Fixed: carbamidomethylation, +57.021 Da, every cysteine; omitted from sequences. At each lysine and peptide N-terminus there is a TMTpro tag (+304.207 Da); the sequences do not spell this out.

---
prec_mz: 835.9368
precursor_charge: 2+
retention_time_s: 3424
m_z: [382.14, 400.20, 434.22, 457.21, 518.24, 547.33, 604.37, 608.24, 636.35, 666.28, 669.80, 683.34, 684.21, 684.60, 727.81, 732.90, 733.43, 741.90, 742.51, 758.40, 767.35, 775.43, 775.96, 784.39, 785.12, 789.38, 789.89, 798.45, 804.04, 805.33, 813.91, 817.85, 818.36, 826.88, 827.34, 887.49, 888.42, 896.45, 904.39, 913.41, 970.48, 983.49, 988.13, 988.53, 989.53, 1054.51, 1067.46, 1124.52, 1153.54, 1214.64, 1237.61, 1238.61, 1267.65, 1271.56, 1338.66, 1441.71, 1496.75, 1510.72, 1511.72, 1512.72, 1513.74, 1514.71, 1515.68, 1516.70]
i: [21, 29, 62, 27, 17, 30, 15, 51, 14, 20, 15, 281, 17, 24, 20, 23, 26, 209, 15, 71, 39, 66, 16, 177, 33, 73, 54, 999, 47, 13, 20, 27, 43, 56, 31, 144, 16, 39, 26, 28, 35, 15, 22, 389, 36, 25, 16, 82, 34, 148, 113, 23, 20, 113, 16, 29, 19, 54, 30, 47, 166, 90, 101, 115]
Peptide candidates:
* ELGYESAVNATGR (99%)
Modified residues: only the fixed ones | Molecular formula: C65[13C]7H116N18[15N]2O25 | Precursor mass error: -0.3 ppm | Intensity explained: 20% | Bonds covered: 11 of 12 | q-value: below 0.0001
Peak annotations: 518.24 y5, 775.43 y8, 904.39 y9, 1124.52 y11, 1237.61 y12, 434.22 b1, 547.33 b2, 604.37 b3, 767.35 b4, 896.45 b5, 983.49 b6, 1054.51 b7, 1153.54 b8, 1267.65 b9, 1338.66 b10, 1496.75 b12, 758.40 y8-NH3, 887.49 y9-NH3, 826.88 parent-H2O(2+), 888.42 y9-NH3 M+1, 1238.61 y12 M+1

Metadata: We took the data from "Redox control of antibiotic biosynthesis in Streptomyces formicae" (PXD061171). The sample analysed here came from Streptomyces formicae. Proteins were proteolysed with trypsin. Tandem mass spectra were obtained on Orbitrap Eclipse by means of CID fragmentation. Fragment masses are of low resolution, good to about 0.5 m/z.